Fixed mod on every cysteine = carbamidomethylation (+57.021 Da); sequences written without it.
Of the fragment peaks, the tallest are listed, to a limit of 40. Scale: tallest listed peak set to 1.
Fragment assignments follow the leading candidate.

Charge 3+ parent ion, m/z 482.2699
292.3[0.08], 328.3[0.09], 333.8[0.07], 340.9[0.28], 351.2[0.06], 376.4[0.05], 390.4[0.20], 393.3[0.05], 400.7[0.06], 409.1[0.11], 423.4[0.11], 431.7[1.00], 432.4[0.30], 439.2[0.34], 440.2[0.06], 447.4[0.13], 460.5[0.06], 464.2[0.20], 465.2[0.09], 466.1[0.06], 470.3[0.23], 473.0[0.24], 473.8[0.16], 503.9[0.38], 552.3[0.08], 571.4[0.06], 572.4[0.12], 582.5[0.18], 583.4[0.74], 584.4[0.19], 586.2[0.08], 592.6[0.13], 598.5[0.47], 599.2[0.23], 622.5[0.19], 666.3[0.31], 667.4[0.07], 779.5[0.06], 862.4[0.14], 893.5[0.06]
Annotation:
m/z 439.2: y_4
m/z 666.3: y_6
m/z 333.8: y_6++
m/z 862.4: y_8
m/z 431.7: y_8++
m/z 470.3: b_4
m/z 583.4: b_5
m/z 292.3: b_5++
m/z 340.9: b_6++
m/z 779.5: b_7
m/z 390.4: b_7++
m/z 893.5: b_8
m/z 447.4: b_8++
m/z 503.9: b_9++
m/z 440.2: y_4 13C
m/z 584.4: b_5 13C
m/z 667.4: y_6 13C
Rank 1: RVDVIPVNLPGEH [0.99]
Calculated monoisotopic mass: 1443.7834 Da
Intensity explained: 58%
Bond coverage: 6 of 12
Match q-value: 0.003
Protein match: Fibronectin (FN1, P02751)
Position in protein: 938-950
Species: Homo sapiens
Measured neutral mass: 1443.788 Da
Cleavage: one end was not made by the enzyme

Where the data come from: In terms of species, the sample is from Homo sapiens. Recorded for this sample: method: Orbitrap Fusion Lumos, chymotrypsin digest, CID. The enzyme used for digestion was chymotrypsin. Frag. method: CID. Fragments were measured at unit resolution, so match them within 0.5 m/z.